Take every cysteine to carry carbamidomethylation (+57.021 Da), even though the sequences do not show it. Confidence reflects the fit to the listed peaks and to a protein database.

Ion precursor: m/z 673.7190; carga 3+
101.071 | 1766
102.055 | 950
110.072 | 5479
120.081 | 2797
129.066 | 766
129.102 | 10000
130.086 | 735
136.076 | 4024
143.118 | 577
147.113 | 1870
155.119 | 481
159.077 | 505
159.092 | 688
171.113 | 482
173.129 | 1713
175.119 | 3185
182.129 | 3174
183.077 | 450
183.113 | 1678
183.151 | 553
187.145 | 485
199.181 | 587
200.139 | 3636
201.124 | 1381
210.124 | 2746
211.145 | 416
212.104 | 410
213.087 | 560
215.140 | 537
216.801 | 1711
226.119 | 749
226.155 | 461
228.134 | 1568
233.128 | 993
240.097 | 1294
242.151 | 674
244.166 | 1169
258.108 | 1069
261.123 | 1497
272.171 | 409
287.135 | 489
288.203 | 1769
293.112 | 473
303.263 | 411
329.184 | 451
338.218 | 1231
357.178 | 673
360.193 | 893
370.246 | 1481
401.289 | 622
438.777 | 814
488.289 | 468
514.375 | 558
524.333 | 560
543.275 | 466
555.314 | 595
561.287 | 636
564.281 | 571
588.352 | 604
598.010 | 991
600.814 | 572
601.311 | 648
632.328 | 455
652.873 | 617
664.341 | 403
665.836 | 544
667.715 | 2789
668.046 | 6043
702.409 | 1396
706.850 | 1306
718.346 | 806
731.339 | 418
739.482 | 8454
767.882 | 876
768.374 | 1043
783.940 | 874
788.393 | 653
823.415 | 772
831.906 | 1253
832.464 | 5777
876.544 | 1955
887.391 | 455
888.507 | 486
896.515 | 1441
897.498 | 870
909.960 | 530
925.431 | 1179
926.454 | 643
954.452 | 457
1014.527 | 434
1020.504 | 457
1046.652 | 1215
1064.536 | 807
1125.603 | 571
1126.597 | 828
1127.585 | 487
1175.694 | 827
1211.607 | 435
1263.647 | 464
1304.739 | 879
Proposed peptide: QVKPYVEEGLHPQIIIR - confident, 99%
Molecular formula: C93H151N25O25
Monoisotopic mass: 2018.1313 Da
Mass error: +1.9 ppm
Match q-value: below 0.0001
Source protein: T-complex protein 1 subunit eta (CCT7, Q99832)
Residues: 107-123
Precursor neutral mass: 2018.135 Da
Residues whose order the peaks leave open: Q1-V2, G9-L10, P12-Q13
Labelled peaks: y6 (739.482), precursor-NH3³⁺ (668.046), y14²⁺ (832.464), imm(H) (110.072), imm(Y) (136.076), a2 (200.139), y1 (175.119), precursor-H2O³⁺ (667.715), b2-H2O (210.124), y7 (876.544), y2 (288.203), a1 (101.071), b2 (228.134), internal-PY (261.123), y6²⁺ (370.246), y15²⁺ (896.515), y12²⁺ (702.409), b3-H2O (338.218), y9 (1046.652), internal-PY-CO (233.128), y15³⁺ (598.010), imm(E) (102.055), internal-PYV (360.193), y11 (1304.739), y13²⁺ (783.940), y10 (1175.694), y7²⁺ (438.777), internal-PQ (226.119), internal-QI (242.151), y3 (401.289), y11²⁺ (652.873), y10²⁺ (588.352), y14³⁺ (555.314), internal-GL-CO (143.118), b10-H2O (1125.603), y4 (514.375), internal-GL (171.113), internal-VKPY (488.289), b11-NH3 (1263.647), internal-KP (226.155), b11-NH3²⁺ (632.328)

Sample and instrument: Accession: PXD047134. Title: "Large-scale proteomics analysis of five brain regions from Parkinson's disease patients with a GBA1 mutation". The sample comes from Homo sapiens. Sample conditions: material: brain tissue; clinical group: idiopathic Parkinson's disease. Digestion enzyme: trypsin. The fragmentation method was HCD, and the measurements were made on Q Exactive HF.